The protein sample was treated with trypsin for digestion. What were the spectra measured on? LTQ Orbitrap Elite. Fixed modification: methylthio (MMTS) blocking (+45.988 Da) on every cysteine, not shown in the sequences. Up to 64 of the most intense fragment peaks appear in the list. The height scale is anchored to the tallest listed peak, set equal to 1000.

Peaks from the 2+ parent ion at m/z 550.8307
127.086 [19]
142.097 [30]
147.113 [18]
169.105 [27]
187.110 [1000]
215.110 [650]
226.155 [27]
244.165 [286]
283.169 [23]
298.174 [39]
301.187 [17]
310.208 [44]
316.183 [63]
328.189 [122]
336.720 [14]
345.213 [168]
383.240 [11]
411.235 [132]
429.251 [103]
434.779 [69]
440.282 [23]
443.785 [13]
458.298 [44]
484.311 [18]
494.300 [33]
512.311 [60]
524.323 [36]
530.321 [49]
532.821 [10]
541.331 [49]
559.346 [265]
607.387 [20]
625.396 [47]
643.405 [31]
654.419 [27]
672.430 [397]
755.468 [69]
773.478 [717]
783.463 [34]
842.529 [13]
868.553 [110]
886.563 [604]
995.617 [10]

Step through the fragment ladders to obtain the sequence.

The precursor ion at m/z 550.8307 carries charge 2+, so its neutral mass is 1099.647 Da.

The y ladder begins at 19.018 (water plus a proton) and is read from the C-terminus:
y1 147.113: +128.095 = K
y2 244.165: +97.052 = P
y3 345.213: +101.048 = T
y4 458.298: +113.085 = L/I
y5 559.346: +101.048 = T
y6 672.430: +113.084 = L/I
y7 773.478: +101.048 = T
y8 886.563: +113.085 = L/I
Beyond the last y ion, up to the whole peptide (MH+): 214.09 = a mass that would fit D + V

Combined: [gap 214.09]LTLTLTPK. These steps give only the mass of each gap. Read L as L or I.

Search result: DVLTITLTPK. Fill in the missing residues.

DV weighs 214.095, for the gap of 214.09.
Total: 1099.649 Da calculated, 1099.647 Da from the precursor.

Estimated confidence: confident
Ion assignments:
y1: 147.113
a2: 187.110
y2-H2O: 226.155
y2: 244.165
b3: 328.189
y6^2: 336.720
y3: 345.213
y8-H2O^2: 434.779
y8^2: 443.785
y4: 458.298
y9-H2O^2: 484.311
y5-H2O: 541.331
y5: 559.346
y6-H2O: 654.419
y6: 672.430
y7-H2O: 755.468
y7: 773.478
y8-H2O: 868.553
y8: 886.563